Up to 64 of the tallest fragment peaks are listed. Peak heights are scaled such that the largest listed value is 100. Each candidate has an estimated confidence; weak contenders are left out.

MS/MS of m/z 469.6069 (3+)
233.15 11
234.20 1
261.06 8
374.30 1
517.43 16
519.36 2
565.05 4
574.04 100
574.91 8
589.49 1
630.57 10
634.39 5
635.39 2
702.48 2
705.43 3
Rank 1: FLITNLADFKPK - 99%
Mods: none | Formula: C68H107N15O17 | Precursor mass error: +1.4 ppm | Backbone bonds with an ion: 6 of 11 | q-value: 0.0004 | Protein match: Isoleucine--tRNA ligase (ileS, Q602B7) | Taxon: Mesomycoplasma hyopneumoniae | Precursor neutral mass: 1405.799 Da | Residues whose order the peaks leave open: T4-L6, F9-K12
Ions assigned: 574.04 y_10^2, 517.43 y_9^2, 233.15 a_2, 630.57 y_11^2, 261.06 b_2, 634.39 y_5, 565.05 y_10-H2O^2, 705.43 y_6, 702.48 b_6, 635.39 y_5 M+1, 519.36 y_4, 374.30 b_3

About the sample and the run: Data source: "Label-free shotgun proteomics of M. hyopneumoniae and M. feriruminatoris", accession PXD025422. Species in the dataset: Mesomycoplasma hyopneumoniae 232 and Mycoplasma feriruminatoris. For digestion, trypsin was used. Fragmentation by CID; spectra measured on LTQ Orbitrap Velos. Fragment m/z values are accurate only to about 0.5.